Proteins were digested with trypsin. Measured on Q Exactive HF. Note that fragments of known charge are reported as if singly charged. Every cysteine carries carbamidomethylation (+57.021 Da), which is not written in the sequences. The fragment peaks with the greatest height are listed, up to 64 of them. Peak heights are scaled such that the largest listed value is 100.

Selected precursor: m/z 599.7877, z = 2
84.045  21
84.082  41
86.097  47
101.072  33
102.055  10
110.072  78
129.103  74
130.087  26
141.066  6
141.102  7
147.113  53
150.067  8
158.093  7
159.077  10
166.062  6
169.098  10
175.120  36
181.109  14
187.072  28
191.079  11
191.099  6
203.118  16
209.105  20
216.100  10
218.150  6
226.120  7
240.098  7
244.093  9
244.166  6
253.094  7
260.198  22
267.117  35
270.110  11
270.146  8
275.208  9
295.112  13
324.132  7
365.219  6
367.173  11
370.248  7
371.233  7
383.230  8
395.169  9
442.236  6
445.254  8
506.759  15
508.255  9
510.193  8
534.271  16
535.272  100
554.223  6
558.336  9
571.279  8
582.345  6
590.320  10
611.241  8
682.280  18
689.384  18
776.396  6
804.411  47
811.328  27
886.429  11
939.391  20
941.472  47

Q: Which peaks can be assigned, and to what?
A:
147.11  y1 +K
260.20  y2 +L
689.38  y6
804.41  y7 +D
941.47  y8 +H
506.76  y9^2+ +A
571.28  y10^2+ +E
187.07  b2 +GE
395.17  b4 +AH
510.19  b5 +D
611.24  b6 +T
682.28  b7 +A
811.33  b8 +E
939.39  b9 +Q
129.10  y1-H2O
130.09  y1-NH3
370.25  y3-H2O
371.23  y3-NH3
240.10  b3-H2O
159.08  a2
367.17  a4
181.11  internal AH-CO
209.11  internal AH
253.09  internal HD
324.13  internal AHD
84.05  Imm-E-H2O
84.08  Imm-K-NH3
86.10  Imm-L/I
101.07  Imm-Q
102.06  Imm-E
110.07  Imm-H

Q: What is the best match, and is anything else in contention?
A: GEAHDTAEQLK [secure, 99%]